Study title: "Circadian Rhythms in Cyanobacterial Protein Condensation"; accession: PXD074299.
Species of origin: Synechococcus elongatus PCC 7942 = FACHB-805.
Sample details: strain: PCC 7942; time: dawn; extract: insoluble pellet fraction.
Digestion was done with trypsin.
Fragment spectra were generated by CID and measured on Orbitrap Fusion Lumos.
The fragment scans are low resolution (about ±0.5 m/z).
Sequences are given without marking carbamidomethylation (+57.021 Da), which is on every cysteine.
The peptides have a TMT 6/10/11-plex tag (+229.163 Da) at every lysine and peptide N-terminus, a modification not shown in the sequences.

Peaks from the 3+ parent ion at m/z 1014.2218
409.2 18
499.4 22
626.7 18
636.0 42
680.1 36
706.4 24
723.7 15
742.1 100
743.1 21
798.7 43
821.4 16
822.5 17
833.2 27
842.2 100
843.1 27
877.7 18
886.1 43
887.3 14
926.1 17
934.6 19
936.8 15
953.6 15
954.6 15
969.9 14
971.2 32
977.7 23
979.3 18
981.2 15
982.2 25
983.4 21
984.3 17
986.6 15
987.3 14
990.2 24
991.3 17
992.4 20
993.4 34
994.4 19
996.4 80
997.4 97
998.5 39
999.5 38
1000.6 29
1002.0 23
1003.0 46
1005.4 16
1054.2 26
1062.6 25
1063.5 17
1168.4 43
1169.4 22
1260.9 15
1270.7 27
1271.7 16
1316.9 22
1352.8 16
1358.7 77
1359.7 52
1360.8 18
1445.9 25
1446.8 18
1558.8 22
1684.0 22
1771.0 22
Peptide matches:
#1 RLQQIEATTPDLSPAQQLDLAIAYR | 99%
Mods: only the fixed ones | Calculated monoisotopic mass: 3039.6556 Da | Precursor error: -3.9 ppm | Bonds covered: 13 of 24 | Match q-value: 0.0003 | From protein: TPR repeat (Synpcc7942_0926, Q31PR3) | Taxon: Synechococcus elongatus | Neutral mass: 3039.644 Da | Order not shown by the fragments: R1-L2, Q3-E6, A7-T8, P10-D11, P14-A15, L20-I22, A23-R25
What each peak is:
409.2 18 y3+
499.4 22 b2+
626.7 18 ?
636.0 42 b9++
680.1 36 y12++
706.4 24 y6+
723.7 15 y13++
742.1 100 b11++
743.1 21 ?
798.7 43 b12++
821.4 16 y7+
822.5 17 ?
833.2 27 ?
842.2 100 b13++
843.1 27 ?
877.7 18 ?
886.1 43 y16++
887.3 14 ?
926.1 17 b15++
934.6 19 y8+
936.8 15 y17++
953.6 15 ?
954.6 15 ?
969.9 14 ?
971.2 32 ?
977.7 23 ?
979.3 18 ?
981.2 15 b16-H2O++
982.2 25 ?
983.4 21 ?
984.3 17 ?
986.6 15 ?
987.3 14 ?
990.2 24 b16++
991.3 17 ?
992.4 20 ?
993.4 34 ?
994.4 19 ?
996.4 80 ?
997.4 97 b6+
998.5 39 b6+ 13C
999.5 38 ?
1000.6 29 ?
1002.0 23 ?
1003.0 46 ?
1005.4 16 ?
1054.2 26 b17++
1062.6 25 y9+
1063.5 17 y9+ 13C
1168.4 43 b19++
1169.4 22 ?
1260.9 15 ?
1270.7 27 b9+
1271.7 16 ?
1316.9 22 b22++
1352.8 16 ?
1358.7 77 y12+
1359.7 52 y12+ 13C
1360.8 18 ?
1445.9 25 y13+
1446.8 18 y13+ 13C
1558.8 22 y14+
1684.0 22 ?
1771.0 22 y16+